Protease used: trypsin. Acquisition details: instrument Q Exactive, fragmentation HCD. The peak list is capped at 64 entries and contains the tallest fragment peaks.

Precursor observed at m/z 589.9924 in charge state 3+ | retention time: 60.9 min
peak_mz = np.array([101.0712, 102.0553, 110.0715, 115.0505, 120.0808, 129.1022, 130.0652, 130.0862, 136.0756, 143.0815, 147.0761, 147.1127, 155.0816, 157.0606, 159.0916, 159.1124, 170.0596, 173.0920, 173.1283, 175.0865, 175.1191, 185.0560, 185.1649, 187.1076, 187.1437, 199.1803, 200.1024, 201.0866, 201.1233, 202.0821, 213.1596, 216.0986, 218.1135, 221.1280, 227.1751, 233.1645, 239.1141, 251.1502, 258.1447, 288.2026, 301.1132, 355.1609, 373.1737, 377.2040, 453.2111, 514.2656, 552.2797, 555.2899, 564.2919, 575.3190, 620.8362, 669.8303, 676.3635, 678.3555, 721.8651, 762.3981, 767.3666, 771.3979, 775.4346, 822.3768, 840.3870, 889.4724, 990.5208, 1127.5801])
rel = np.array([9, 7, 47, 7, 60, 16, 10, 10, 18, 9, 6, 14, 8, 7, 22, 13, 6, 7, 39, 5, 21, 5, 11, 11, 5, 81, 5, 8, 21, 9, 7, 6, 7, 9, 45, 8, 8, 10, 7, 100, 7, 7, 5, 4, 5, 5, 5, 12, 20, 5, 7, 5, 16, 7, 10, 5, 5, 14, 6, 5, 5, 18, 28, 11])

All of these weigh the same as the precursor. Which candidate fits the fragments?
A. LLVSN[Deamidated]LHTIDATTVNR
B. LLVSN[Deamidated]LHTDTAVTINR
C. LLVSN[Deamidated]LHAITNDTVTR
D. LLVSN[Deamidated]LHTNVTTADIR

Result: D, LLVSN[Deamidated]LHTNVTTADIR. A count of matched b and y ions gives 10 for A, 10 for B, 9 for C and 14 for D.

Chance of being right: 0.98
Peak assignments: 175.1191 -> y1+; 288.2026 -> y2+; 575.3190 -> y5+; 676.3635 -> y6+; 775.4346 -> y7+; 889.4724 -> y8+; 990.5208 -> y9+; 1127.5801 -> y10+; 564.2919 -> y10++; 620.8362 -> y11++; 678.3555 -> y12++; 721.8651 -> y13++; 771.3979 -> y14++; 227.1751 -> b2+; 555.2899 -> y10-H2O++; 669.8303 -> y12-NH3++; 762.3981 -> y14-H2O++; 199.1803 -> a2+; 155.0816 -> int. TA-H2O; 159.1124 -> int. VS-CO; 173.0920 -> int. TA; 173.1283 -> int. VT-CO; 185.1649 -> int. LV-CO; 187.1076 -> int. VS; 201.1233 -> int. VT; 213.1596 -> int. LV; 216.0986 -> int. TN; 239.1141 -> int. HT; 251.1502 -> int. LH; 453.2111 -> int. SN[Deamidated]LH; 110.0715 -> immonium H